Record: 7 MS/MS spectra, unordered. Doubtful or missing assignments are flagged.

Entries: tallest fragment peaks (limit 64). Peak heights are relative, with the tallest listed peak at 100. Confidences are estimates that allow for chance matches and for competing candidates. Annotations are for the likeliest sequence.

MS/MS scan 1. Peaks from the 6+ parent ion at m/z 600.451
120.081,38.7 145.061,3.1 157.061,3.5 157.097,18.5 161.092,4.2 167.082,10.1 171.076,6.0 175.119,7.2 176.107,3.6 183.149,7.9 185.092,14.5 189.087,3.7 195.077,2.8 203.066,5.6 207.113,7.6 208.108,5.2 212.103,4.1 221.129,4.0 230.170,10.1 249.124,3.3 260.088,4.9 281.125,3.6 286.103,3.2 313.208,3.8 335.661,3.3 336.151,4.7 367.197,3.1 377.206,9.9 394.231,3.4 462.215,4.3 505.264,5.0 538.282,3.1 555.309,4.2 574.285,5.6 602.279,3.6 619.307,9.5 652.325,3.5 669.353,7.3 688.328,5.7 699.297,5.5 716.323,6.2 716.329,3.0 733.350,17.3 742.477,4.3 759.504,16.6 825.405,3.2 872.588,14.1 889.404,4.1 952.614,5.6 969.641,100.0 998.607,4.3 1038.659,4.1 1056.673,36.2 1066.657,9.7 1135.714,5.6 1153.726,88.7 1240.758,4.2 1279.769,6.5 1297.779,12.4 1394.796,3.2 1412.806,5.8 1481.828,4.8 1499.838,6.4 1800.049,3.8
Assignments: 175.119: y1 +R; 759.504: y5; 872.588: y6 +L; 969.641: y7 +P; 1056.673: y8 +S; 1153.726: y9 +P; 1240.758: y10 +S; 1297.779: y11 +G; 1412.806: y12 +D; 1499.838: y13 +S; 377.206: b1 +[TMT6plex]-M[Oxidation]; 505.264: b2 +Q; 619.307: b3 +N; 733.350: b4 +N; 742.477: y5-NH3; 952.614: y7-NH3; 1038.659: y8-H2O; 1135.714: y9-H2O; 1279.769: y11-H2O; 1394.796: y12-H2O; 1481.828: y13-H2O; 555.309: b3-CH4SO; 602.279: b3-NH3; 669.353: b4-CH4SO; 716.323: b4-NH3; 889.404: b6-H3PO4; 145.061: GS internal; 157.097: PS-CO internal; 161.092: TS-CO internal; 167.082: PS-H2O internal; 171.076: TS-H2O internal; 185.092: PS internal; 189.087: TS internal; 203.066: SD internal; 212.103: PN internal; 221.129: FT-CO internal; 249.124: FT internal; 260.088: SDG internal; 120.081: Imm-F; 230.170: intact tag
Suggested sequence: [TMT6plex]-M[Oxidation]QNNSS[Phospho]PSIS[Phospho]PNTSFTSDGSPSPLGGIK[TMT6plex]R
Confidence in the match: outside chance
Close rivals: [TMT6plex]-M[Oxidation]QNNS[Phospho]SPSIS[Phospho]PNTSFTSDGSPSPLGGIK[TMT6plex]R (outside chance); [TMT6plex]-M[Oxidation]QNNSS[Phospho]PSISPNTS[Phospho]FTSDGSPSPLGGIK[TMT6plex]R (outside chance); [TMT6plex]-M[Oxidation]QNNSS[Phospho]PS[Phospho]ISPNTSFTSDGSPSPLGGIK[TMT6plex]R (outside chance)

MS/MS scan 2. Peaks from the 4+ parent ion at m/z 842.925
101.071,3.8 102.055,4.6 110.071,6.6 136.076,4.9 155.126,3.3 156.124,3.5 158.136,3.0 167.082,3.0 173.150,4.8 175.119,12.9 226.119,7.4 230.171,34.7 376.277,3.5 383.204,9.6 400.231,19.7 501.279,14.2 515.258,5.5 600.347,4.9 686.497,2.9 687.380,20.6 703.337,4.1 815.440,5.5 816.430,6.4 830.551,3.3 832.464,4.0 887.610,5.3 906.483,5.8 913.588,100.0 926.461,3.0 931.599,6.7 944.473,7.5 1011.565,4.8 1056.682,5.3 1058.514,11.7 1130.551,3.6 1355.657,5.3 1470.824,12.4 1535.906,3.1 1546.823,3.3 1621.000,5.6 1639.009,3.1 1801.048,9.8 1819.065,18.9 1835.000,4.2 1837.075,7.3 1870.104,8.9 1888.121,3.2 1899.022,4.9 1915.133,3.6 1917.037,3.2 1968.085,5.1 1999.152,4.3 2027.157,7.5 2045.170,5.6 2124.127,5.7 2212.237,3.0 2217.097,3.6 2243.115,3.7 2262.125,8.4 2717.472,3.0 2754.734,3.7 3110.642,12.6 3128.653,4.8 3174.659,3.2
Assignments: 175.119: y1 +R; 400.231: y3 +PQ; 501.279: y4 +T; 600.347: y5 +V; 687.380: y6 +S; 815.440: y7 +Q; 944.473: y8 +E; 1058.514: y9 +N; 686.497: b2 +[TMT6plex]-VK[TMT6plex]; 830.551: b4 +SG; 1011.565: b5 +T[Phospho]; 383.204: y3-NH3; 913.588: b5-H3PO4; 1535.906: b11-H3PO4; 1917.037: b14-H3PO4; 226.119: PQ internal; 101.071: Imm-Q; 102.055: Imm-E; 230.171: intact tag
Suggested sequence: [TMT6plex]-VK[TMT6plex]SGT[Phospho]PPRQGSITS[Phospho]PQANEQSVTPQR
Confidence in the match: uncertain
Close rivals: [TMT6plex]-VK[TMT6plex]SGTPPRQGS[Phospho]ITS[Phospho]PQANEQSVTPQR (outside chance); [TMT6plex]-VK[TMT6plex]SGTPPRQGSIT[Phospho]S[Phospho]PQANEQSVTPQR (outside chance); [TMT6plex]-VK[TMT6plex]SGT[Phospho]PPRQGSIT[Phospho]SPQANEQSVTPQR (outside chance)

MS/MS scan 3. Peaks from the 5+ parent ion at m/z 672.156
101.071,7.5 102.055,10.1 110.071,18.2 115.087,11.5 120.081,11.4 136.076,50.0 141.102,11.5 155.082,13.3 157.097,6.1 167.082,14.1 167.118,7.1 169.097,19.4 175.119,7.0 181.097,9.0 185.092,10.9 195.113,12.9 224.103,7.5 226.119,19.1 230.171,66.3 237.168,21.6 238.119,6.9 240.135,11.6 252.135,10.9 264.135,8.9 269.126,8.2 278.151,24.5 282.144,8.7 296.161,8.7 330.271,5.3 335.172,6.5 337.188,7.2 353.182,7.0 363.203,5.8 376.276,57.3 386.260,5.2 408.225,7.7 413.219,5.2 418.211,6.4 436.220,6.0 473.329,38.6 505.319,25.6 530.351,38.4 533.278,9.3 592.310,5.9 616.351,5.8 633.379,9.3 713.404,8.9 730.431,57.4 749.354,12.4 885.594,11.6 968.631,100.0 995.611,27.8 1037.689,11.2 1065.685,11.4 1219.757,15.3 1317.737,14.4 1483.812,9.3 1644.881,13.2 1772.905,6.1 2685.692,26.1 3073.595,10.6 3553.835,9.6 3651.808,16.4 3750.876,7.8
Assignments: 376.276: y1 +K[TMT6plex]; 505.319: y2 +E; 633.379: y3 +Q; 730.431: y4 +P; 885.594: b4; 1317.737: b8; 616.351: y3-NH3; 713.404: y4-NH3; 1644.881: y11-H3PO4; 968.631: b5-H3PO4; 1065.685: b6-H3PO4; 1219.757: b8-H3PO4; 1483.812: b10-H2O; 252.135: PPG internal; 436.220: PPGPS internal; 101.071: Imm-Q; 102.055: Imm-E; 230.171: intact tag
Suggested sequence: [TMT6plex]-VK[TMT6plex]AQT[Phospho]PPGPSLSGSK[TMT6plex]S[Phospho]PC[Carbamidomethyl]PQEK[TMT6plex]
Confidence in the match: uncertain
Close rivals: [TMT6plex]-VK[TMT6plex]AQT[Phospho]PPGPSLSGS[Phospho]K[TMT6plex]SPC[Carbamidomethyl]PQEK[TMT6plex] (outside chance); [TMT6plex]-VK[TMT6plex]AQT[Phospho]PPGPSLS[Phospho]GSK[TMT6plex]SPC[Carbamidomethyl]PQEK[TMT6plex] (outside chance); [TMT6plex]-VK[TMT6plex]AQT[Phospho]PPGPS[Phospho]LSGSK[TMT6plex]SPC[Carbamidomethyl]PQEK[TMT6plex] (outside chance)

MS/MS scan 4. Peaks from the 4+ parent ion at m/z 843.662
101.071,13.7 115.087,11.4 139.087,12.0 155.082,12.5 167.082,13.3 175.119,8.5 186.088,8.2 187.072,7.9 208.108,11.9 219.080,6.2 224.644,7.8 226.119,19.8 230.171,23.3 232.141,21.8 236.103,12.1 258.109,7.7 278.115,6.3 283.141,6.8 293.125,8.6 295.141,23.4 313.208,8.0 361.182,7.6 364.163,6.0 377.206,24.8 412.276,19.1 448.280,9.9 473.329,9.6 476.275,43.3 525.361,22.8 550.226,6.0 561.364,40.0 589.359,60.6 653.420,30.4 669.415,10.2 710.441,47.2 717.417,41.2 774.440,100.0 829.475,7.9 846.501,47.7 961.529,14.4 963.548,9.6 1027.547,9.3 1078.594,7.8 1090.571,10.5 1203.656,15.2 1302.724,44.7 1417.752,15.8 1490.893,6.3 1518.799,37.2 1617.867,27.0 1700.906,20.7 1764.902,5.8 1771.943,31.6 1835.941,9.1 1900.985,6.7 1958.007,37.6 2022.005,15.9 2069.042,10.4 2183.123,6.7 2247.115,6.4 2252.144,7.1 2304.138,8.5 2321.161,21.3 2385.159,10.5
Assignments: 175.119: y1 +R; 232.141: y2 +G; 361.182: y3 +E; 846.501: y5 +QK[TMT6plex]; 961.529: y6 +D; 1090.571: y7 +E; 1203.656: y8 +L; 1302.724: y9 +V; 1417.752: y10 +D; 1518.799: y11 +T; 1617.867: y12 +V; 1764.902: y13 +M[Oxidation]; 1835.941: y14 +A; 2022.005: y16 +GE; 2247.115: y18 +PQ; 377.206: b1 +[TMT6plex]-M[Oxidation]; 476.275: b2 +V; 589.359: b3 +I; 717.417: b4 +Q; 774.440: b5 +G; 829.475: y5-NH3; 1700.906: y13-CH4SO; 1771.943: y14-CH4SO; 1900.985: y15-CH4SO; 1958.007: y16-CH4SO; 2183.123: y18-CH4SO; 412.276: b2-CH4SO; 525.361: b3-CH4SO; 653.420: b4-CH4SO; 710.441: b5-CH4SO; 1027.547: b8-H3PO4; 448.280: a2; 561.364: a3; 155.082: GP internal; 186.088: QG internal; 187.072: GE internal; 219.080: AM[Oxidation] internal; 226.119: PQ internal; 258.109: GEA internal; 283.141: QGP internal; 101.071: Imm-Q; 230.171: intact tag
Suggested sequence: [TMT6plex]-M[Oxidation]VIQGPSS[Phospho]PQGEAM[Oxidation]VTDVLEDQK[TMT6plex]EGR
Confidence in the match: favoured
Close rivals: [TMT6plex]-M[Oxidation]VIQGPS[Phospho]SPQGEAM[Oxidation]VTDVLEDQK[TMT6plex]EGR (outside chance)

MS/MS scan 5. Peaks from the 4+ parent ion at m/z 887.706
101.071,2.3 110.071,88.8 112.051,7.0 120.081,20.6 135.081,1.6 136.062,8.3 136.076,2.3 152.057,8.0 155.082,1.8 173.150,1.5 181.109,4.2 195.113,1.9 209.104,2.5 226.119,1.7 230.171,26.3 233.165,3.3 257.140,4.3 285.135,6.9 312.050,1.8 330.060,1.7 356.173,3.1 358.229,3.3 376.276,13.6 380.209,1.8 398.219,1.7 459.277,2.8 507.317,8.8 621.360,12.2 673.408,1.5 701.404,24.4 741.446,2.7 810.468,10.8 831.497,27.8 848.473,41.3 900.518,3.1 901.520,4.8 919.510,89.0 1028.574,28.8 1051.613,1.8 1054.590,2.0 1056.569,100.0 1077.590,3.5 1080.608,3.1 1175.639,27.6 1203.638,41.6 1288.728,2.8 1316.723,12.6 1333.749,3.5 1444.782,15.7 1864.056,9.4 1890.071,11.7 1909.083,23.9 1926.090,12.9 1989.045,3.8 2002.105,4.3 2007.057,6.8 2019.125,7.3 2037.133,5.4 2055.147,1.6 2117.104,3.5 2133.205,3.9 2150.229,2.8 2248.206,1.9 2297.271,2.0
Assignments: 376.276: y1 +K[TMT6plex]; 507.317: y2 +M; 621.360: y3 +N; 831.497: y5 +PL; 358.229: b1 +[TMT6plex]-Q; 459.277: b2 +T; 701.404: b4 +EL; 848.473: b5 +F; 919.510: b6 +A; 1056.569: b7 +H; 1203.638: b8 +F; 1316.723: b9 +I; 1444.782: b10 +Q; 900.518: y6-H3PO4; 673.408: a4; 1028.574: a7; 1175.639: a8; 1288.728: a9; 181.109: AH-CO internal; 209.104: AH internal; 226.119: QP internal; 257.140: HF-CO internal; 285.135: HF internal; 356.173: FAH internal; 398.219: HFI internal; 741.446: PSAQK[TMT6plex] internal; 101.071: Imm-Q; 110.071: Imm-H; 120.081: Imm-F; 230.171: intact tag
Suggested sequence: [TMT6plex]-QTELFAHFIQPSAQK[TMT6plex]S[Phospho]PTS[Phospho]PLNMK[TMT6plex]
Confidence in the match: uncertain
Close rivals: [TMT6plex]-QTELFAHFIQPS[Phospho]AQK[TMT6plex]SPTS[Phospho]PLNMK[TMT6plex] (outside chance); [TMT6plex]-QTELFAHFIQPSAQK[TMT6plex]SPT[Phospho]S[Phospho]PLNMK[TMT6plex] (outside chance)

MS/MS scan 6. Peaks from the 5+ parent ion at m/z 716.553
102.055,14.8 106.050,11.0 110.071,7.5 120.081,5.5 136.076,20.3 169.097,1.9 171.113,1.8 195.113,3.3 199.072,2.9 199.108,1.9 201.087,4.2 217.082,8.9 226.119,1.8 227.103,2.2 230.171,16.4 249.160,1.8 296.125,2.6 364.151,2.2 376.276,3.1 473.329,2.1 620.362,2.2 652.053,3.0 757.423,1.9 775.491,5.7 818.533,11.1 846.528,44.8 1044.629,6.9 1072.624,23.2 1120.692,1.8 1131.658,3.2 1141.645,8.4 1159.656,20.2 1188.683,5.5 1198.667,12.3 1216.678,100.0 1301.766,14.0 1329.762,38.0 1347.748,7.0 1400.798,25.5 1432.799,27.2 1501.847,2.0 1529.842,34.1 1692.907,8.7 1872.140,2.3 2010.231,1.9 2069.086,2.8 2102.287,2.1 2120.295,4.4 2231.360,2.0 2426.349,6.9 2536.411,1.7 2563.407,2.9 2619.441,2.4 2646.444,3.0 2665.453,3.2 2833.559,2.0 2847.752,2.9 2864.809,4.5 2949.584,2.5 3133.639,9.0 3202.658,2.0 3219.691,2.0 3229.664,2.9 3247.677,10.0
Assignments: 106.050: y1 +S; 775.491: b3 +[TMT6plex]-K[TMT6plex]MG; 846.528: b4 +A; 1072.624: b6 +PE; 1159.656: b7 +S; 1216.678: b8 +G; 1329.762: b9 +L; 1400.798: b10 +A; 1529.842: b11 +E; 1692.907: b12 +Y; 2833.559: b20; 217.082: y2-H2O; 1141.645: b7-H2O; 1198.667: b8-H2O; 2646.444: b18-NH3; 818.533: a4; 1044.629: a6; 1131.658: a7; 1188.683: a8; 1301.766: a9; 1501.847: a11; 169.097: AP internal; 171.113: GL internal; 199.108: PE-CO internal; 201.087: AE internal; 226.119: GAP internal; 227.103: PE internal; 364.151: AEY internal; 620.362: FDK[TMT6plex] internal; 757.423: FDK[TMT6plex]H internal; 102.055: Imm-E; 110.071: Imm-H; 120.081: Imm-F; 136.076: Imm-Y; 230.171: intact tag
Suggested sequence: [TMT6plex]-K[TMT6plex]MGAPESGLAEYLFDK[TMT6plex]HTLGDS[Phospho]DNES
Confidence in the match: uncertain
Close rivals: [TMT6plex]-K[TMT6plex]MGAPESGLAEYLFDK[TMT6plex]HTLGDSDNES[Phospho] (outside chance); [TMT6plex]-K[TMT6plex]MGAPESGLAEYLFDK[TMT6plex]HT[Phospho]LGDSDNES (outside chance)

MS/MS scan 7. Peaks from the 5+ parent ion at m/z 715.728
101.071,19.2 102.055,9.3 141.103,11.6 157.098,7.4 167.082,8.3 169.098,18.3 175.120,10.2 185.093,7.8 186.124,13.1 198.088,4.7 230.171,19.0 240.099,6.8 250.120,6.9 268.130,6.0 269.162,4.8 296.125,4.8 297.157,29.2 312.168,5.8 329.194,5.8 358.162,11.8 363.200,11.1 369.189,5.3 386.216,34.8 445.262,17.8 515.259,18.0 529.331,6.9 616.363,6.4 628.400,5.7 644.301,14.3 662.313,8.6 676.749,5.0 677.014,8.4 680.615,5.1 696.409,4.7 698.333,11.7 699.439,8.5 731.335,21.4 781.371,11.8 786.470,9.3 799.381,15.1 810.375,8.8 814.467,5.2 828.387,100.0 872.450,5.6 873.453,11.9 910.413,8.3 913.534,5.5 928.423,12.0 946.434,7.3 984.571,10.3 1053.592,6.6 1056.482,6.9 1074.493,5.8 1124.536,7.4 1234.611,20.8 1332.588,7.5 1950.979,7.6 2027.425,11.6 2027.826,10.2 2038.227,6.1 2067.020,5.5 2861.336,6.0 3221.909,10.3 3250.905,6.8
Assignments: 175.120: y1 +R; 329.194: y3 +PG; 386.216: y4 +G; 515.259: y5 +E; 644.301: y6 +E; 731.335: y7 +S; 828.387: y8 +P; 1124.536: y11 +PAQ; 445.262: b2 +[TMT6plex]-SQ; 312.168: y3-NH3; 369.189: y4-NH3; 810.375: y8-H2O; 946.434: b7-H3PO4; 1074.493: b8-H3PO4; 297.157: PAQ internal; 529.331: GGGK[TMT6plex] internal; 101.071: Imm-Q; 102.055: Imm-E; 230.171: intact tag
Suggested sequence: [TMT6plex]-SQSS[Phospho]DTEQQS[Phospho]PTSGGGK[TMT6plex]VAPAQPSEEGPGR
Confidence in the match: outside chance
Close rivals: [TMT6plex]-SQS[Phospho]SDTEQQS[Phospho]PTSGGGK[TMT6plex]VAPAQPSEEGPGR (outside chance); [TMT6plex]-SQSSDT[Phospho]EQQS[Phospho]PTSGGGK[TMT6plex]VAPAQPSEEGPGR (outside chance); [TMT6plex]-SQSS[Phospho]DTEQQSPTS[Phospho]GGGK[TMT6plex]VAPAQPSEEGPGR (outside chance)

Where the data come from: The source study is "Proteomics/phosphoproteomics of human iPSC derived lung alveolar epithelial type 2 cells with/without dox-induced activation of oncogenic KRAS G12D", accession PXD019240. The sample originates from Homo sapiens. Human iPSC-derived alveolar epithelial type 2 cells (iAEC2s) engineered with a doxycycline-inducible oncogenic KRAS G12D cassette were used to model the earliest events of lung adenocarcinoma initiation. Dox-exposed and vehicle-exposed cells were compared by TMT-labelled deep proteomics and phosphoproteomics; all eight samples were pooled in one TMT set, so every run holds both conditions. Protease for the digest: trypsin. Instrument for these spectra: Q Exactive HF-X. Processing: isotope clusters collapsed and converted to charge 1; other peaks left as measured.